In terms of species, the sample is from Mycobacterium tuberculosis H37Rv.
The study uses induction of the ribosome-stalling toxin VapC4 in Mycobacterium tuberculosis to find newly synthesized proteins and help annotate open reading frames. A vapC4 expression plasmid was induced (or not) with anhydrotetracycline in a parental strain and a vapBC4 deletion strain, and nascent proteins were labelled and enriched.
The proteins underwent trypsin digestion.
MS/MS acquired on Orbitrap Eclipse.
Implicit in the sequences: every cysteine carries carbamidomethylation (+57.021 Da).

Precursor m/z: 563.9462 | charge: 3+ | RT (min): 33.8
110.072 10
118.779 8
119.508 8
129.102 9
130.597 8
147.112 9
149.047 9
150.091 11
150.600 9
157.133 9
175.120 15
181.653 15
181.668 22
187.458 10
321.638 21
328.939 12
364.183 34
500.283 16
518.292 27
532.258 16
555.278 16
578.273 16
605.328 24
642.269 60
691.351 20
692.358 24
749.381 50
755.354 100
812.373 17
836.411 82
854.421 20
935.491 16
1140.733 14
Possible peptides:
1. TM[Oxidation]GHAGAIVSGSSGTAAAK (prob. 90%)
Modified residues: oxidation on M2 | Formula: C68H116N22O26S | Explained intensity: 68% | Bonds covered: 8 of 18 | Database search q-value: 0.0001 | Protein match: Succinate--CoA ligase [ADP-forming] subunit alpha (sucD, P9WGC7) | Location: 256-274 | Species: Mycobacterium tuberculosis | Precursor neutral mass: 1688.817 Da
Peak identities: [(110.072, "imm(H)"), (129.102, "y1-H2O"), (147.112, "y1"), (321.638, "b7++"), (500.283, "y6-H2O"), (518.292, "y6"), (578.273, "b7-CH4SO"), (605.328, "y7"), (642.269, "b7"), (691.351, "b8-CH4SO"), (692.358, "y8"), (749.381, "y9"), (755.354, "b8"), (836.411, "y10"), (854.421, "b9"), (935.491, "y11")]